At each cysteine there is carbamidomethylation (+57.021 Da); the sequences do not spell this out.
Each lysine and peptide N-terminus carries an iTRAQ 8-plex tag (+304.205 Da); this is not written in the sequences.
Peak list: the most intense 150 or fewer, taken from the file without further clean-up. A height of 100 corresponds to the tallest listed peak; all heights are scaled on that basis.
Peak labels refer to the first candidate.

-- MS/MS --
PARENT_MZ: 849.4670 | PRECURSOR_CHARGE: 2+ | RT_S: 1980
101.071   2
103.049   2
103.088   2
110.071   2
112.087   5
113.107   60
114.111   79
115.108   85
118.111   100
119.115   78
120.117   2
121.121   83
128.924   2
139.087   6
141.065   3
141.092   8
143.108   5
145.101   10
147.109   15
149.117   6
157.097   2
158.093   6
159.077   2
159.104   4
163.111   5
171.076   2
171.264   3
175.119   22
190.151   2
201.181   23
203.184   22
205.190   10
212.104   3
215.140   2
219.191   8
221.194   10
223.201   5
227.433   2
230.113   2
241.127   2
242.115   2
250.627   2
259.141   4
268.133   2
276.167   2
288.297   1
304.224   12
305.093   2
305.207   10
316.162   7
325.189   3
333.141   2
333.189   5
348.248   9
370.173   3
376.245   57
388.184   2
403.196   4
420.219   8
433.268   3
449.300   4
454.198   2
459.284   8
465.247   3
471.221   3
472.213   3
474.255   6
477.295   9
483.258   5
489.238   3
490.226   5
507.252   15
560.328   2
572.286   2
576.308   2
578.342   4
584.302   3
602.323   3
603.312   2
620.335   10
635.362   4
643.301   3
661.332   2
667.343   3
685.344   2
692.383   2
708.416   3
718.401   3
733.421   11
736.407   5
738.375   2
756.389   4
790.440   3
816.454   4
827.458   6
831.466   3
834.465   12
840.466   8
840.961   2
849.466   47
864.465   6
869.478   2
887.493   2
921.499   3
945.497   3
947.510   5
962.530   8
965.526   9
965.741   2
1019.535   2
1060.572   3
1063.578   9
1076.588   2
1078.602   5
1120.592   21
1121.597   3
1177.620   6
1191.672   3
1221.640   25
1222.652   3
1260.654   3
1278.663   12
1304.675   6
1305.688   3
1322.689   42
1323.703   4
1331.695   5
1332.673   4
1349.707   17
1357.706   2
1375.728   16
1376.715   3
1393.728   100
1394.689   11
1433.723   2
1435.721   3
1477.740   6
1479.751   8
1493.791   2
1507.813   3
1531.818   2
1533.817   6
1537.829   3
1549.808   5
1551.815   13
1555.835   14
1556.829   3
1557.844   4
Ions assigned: 175.12 y1 +R; 276.17 y2 +T; 333.19 y3 +G; 420.22 y4 +S; 507.25 y5 +S; 620.34 y6 +L; 733.42 y7 +L; 834.47 y8 +T; 962.53 y9 +Q; 1063.58 y10 +T; 1120.59 y11 +G; 1221.64 y12 +T; 1322.69 y13 +T; 376.25 b1 +A; 477.30 b2 +T; 578.34 b3 +T; 635.36 b4 +G; 736.41 b5 +T; 864.47 b6 +Q; 965.53 b7 +T; 1078.60 b8 +L; 1191.67 b9 +L; 158.09 y1-NH3; 259.14 y2-NH3; 316.16 y3-NH3; 403.20 y4-NH3; 489.24 y5-H2O; 490.23 y5-NH3; 602.32 y6-H2O; 603.31 y6-NH3; 816.45 y8-H2O; 945.50 y9-NH3; 1304.68 y13-H2O; 459.28 b2-H2O; 560.33 b3-H2O; 718.40 b5-H2O; 947.51 b7-H2O; 1060.57 b8-H2O; 348.25 a1; 449.30 a2; 708.42 a5; 840.47 precursor-H2O++; 849.47 precursor++; 141.07 int TG-H2O; 159.08 int TG; 212.10 int TQ-H2O; 215.14 int TL; 230.11 int TQ; 333.14 int SSGT; 388.18 int TGTQ; 101.07 imm(Q); 112.09 imm(R-NH3); 113.11 reporter; 114.11 reporter; 115.11 reporter; 118.11 reporter; 119.12 reporter; 120.12 reporter; 121.12 reporter; 840.96 precursor-H2O++ isotope; 1121.60 y11 isotope; 1222.65 y12 isotope; 1305.69 y13-H2O isotope; 1323.70 y13 isotope
Putative peptide: ATTGTQTLLSSGTR
Assignment confidence: firm, 99%
PTMs: only the fixed ones
Precursor mass error: -4.0 ppm
Cleavages seen: 13 of 13
Protein match: SURP and G-patch domain containing 2 (SUGP2, A0A452DM17)
Position in protein: 695-708
Species: Capra hircus

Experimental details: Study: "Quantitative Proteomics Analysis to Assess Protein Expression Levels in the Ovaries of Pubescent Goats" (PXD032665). Sample source (organism): Capra hircus. Proteolytic enzyme: trypsin. Which instrument? Q Exactive HF.